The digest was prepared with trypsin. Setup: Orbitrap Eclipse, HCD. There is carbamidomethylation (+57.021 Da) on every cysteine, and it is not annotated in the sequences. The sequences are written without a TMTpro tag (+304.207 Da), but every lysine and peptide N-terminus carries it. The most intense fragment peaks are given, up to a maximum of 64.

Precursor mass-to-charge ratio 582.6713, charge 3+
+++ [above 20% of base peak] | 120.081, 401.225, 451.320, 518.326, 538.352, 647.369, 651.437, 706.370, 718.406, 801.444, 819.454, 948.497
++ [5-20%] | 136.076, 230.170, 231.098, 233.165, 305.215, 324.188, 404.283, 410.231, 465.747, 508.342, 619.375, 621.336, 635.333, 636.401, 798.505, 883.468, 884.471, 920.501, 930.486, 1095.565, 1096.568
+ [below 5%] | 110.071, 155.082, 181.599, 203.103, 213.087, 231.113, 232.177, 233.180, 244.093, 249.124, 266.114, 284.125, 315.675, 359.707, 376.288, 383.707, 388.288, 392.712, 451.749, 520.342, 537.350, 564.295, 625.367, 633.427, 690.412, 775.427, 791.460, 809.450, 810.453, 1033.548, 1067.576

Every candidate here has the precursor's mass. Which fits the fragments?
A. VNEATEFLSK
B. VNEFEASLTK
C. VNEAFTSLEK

A, that is, VNEATEFLSK.

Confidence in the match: firm
Fragment annotation: 538.352: y2, 647.369: b3, 451.320: y1, 120.081: imm(F), 948.497: b6, 718.406: b4, 651.437: y3, 801.444: b5-H2O, 518.326: b2, 819.454: b5, 404.283: b1, 305.215: cleaved tag, 798.505: y4, 231.098: int(TE), 930.486: b6-H2O, 1096.568: b7 13C, 410.231: y8^3, 619.375: a3, 1095.565: b7, 920.501: a6, 213.087: int(TE-H2O), 690.412: a4, 376.288: a1, 1067.576: a7, 791.460: a5, 520.342: y2-H2O, 244.093: int(NE), 203.103: int(TE-CO), 633.427: y3-H2O